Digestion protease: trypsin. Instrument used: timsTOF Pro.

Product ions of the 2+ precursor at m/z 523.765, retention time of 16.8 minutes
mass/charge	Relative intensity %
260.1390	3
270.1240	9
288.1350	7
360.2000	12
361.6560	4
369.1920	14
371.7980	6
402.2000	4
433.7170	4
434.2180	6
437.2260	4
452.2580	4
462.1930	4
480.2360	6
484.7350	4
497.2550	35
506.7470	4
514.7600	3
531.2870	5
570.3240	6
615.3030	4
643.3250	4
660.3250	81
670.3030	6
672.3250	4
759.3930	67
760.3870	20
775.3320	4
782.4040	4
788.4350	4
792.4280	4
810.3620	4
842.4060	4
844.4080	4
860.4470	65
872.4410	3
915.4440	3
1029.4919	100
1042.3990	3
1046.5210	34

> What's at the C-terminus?
R, that is, arginine.

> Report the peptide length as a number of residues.
It has 8 residues.

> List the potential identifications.
WTVYHNAR
How sure: 0.99

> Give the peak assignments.
360.2000	y3
497.2550	y4
660.3250	y5
759.3930	y6
860.4470	y7
288.1350	b2
480.2360	y4-NH3
270.1240	b2-H2O
369.1920	b3-H2O
260.1390	a2
514.7600	prec-H2O++
1046.5210	prec